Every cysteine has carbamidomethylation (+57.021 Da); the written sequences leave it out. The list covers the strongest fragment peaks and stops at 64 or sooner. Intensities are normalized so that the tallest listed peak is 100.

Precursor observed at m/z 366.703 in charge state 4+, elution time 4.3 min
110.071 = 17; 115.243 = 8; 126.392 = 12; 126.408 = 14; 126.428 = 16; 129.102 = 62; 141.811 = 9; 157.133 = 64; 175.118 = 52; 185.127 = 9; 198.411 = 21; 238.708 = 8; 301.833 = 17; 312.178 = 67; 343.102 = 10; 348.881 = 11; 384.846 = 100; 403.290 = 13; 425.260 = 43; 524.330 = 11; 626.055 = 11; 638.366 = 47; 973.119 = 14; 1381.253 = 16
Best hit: ALKAM(ox)HSANVLHR
P(correct): 99%
Modifications: oxidation on M5
Chemical formula: C62H106N22O17S
Monoisotopic mass: 1462.7827 Da
Matched intensity: 48%
Backbone bonds with an ion: 6 of 12
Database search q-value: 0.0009
Residues whose order the peaks leave open: A1-L2, K3-A8
Marked peaks:
  110.07 immonium H
  157.13 a_2
  175.12 y_1
  185.13 b_2
  312.18 y_2
  425.26 y_3
  524.33 y_4
  638.37 y_5

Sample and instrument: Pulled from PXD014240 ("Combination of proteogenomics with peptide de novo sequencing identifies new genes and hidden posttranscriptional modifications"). The material is from Sordaria macrospora. Conditions of this sample: strain: R19027 (wild type); genotype: wild type; genome: PRJNA391581; material: mycelium; time: 7 days; medium: BMM liquid medium; method: trypsin digestion, pH 8. Protease for the digest: trypsin.